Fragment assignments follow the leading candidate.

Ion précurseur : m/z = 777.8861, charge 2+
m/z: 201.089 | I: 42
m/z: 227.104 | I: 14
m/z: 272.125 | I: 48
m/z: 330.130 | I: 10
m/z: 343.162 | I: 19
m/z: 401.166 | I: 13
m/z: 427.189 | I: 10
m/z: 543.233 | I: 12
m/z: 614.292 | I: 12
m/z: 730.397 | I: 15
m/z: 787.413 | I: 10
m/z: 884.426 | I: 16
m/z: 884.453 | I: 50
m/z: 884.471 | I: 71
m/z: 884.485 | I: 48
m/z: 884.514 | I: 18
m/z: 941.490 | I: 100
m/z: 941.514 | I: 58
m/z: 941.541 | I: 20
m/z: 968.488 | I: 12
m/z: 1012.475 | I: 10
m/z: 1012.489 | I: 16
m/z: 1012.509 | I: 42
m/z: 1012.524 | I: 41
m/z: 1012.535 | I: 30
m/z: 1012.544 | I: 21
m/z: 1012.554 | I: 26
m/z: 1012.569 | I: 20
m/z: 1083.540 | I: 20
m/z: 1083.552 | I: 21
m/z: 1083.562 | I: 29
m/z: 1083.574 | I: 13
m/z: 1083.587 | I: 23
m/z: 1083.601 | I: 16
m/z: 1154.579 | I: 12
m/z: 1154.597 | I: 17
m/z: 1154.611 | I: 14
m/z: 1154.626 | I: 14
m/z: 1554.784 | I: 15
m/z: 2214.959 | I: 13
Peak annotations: 730.40 [y6], 787.41 [y7], 884.47 [y8], 941.49 [y9], 1012.52 [y10], 1083.56 [y11], 1154.60 [y12], 201.09 [b2], 272.13 [b3], 401.17 [b4], 543.23 [b6], 330.13 [internal EAE], 343.16 [internal AEAA]
Potential peptides:
1) AEAEAAAGPGPCERLL [0.99]
PTMs: none; Chemical formula: C65H107N19O23S; Calculated mass: 1553.7508 Da; Bonds covered: 9 of 15; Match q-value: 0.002; Species: Homo sapiens; Order not shown by the fragments: A1-E2, P11-L16

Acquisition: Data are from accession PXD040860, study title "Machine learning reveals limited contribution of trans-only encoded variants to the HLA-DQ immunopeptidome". The sample comes from Homo sapiens. Experimental condition: run type: fraction series; strain: IHW09090; material: HLA-homozygous B lymphoblastoid cells; medium: RPMI with 15% fetal bovine serum and sodium pyruvate; extract: HLA-DQ-bound peptides (SPVL3 antibody affinity eluate); fraction: RP-HPLC fraction 21. Data were acquired on peptides that had not been treated with a protease. The mass spectrometer used for acquisition was TripleTOF 5600.